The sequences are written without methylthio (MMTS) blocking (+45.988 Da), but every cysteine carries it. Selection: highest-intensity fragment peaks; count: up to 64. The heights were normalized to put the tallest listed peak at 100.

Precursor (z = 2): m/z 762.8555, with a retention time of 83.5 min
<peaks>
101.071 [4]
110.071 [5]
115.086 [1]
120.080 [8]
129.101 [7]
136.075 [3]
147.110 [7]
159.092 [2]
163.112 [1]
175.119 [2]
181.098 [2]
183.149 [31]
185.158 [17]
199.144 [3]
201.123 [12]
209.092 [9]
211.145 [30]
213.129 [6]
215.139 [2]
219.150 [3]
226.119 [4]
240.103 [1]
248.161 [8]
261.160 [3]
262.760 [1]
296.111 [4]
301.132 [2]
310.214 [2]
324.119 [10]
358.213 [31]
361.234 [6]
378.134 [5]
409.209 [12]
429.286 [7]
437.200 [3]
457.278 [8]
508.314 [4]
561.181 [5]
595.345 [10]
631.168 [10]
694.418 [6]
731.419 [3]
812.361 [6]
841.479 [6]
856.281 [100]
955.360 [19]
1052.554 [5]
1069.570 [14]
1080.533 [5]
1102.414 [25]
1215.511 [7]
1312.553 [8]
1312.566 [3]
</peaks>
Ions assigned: y1 at 147.110 | y2 at 296.111 | y5 at 631.168 | y7 at 856.281 | y8 at 955.360 | y9 at 1102.414 | y10 at 1215.511 | y11 at 1312.553 | b3 at 310.214 | y1-H2O at 129.101 | internal PLF at 358.213 | internal PLFV at 457.278 | internal PQCGE at 561.181 | imm Q at 101.071 | imm F at 120.080
Likeliest peptide: VIPLFVPQCGECK, 0.99
Modified residues: only the fixed ones
Elemental formula: C67H109N15O17S4
Error: -2.9 ppm
Intensity explained: 49%
Bond coverage: 8 of 12
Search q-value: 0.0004
Source protein: S-(hydroxymethyl)glutathione dehydrogenase (AOXY_G467, A0AAD8LV31)
Residues: 87-99
Precursor neutral mass: 1523.696 Da
Stretches of unproven order: V1-I2, P7-Q8, C9-E11

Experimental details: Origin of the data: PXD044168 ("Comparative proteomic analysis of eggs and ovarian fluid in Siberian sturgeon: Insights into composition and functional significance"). The material is from Acipenser baerii. The protease used was trypsin. Mass spectrometer: Orbitrap Exploris 480.